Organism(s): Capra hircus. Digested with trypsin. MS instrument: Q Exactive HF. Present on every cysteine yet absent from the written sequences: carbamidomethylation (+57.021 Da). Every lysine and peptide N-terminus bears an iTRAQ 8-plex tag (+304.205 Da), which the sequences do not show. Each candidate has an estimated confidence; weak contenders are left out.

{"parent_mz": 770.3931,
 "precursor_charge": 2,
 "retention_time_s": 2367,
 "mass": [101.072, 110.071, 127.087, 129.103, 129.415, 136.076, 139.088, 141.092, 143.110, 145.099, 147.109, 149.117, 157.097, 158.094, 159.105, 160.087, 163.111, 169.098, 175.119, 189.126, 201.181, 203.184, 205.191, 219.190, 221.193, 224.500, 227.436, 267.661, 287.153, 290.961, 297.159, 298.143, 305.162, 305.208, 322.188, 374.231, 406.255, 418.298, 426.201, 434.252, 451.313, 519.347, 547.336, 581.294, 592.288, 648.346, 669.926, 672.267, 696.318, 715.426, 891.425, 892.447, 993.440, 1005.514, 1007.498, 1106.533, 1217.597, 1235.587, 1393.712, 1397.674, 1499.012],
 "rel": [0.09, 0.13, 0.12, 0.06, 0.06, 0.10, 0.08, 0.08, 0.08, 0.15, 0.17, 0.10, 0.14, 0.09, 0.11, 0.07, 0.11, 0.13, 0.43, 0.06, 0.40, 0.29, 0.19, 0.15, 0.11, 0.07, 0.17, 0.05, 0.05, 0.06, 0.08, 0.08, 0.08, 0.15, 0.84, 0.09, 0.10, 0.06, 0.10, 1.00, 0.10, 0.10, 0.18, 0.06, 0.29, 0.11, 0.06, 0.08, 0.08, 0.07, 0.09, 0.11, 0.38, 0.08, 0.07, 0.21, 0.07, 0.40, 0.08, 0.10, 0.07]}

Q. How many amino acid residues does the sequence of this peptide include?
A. Residues: 10.

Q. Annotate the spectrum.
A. 434.252: b1; 322.188: y2; 175.119: y1; 993.440: y8; 1106.533: y9; 547.336: b2; 406.255: a1; 519.347: a2; 158.094: y1-17; 101.072: immonium Q; 696.318: y5; 672.267: int(PAEQMD); 305.162: y2-17; 715.426: b4

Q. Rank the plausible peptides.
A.
1) EIPAEQMDFR (confident)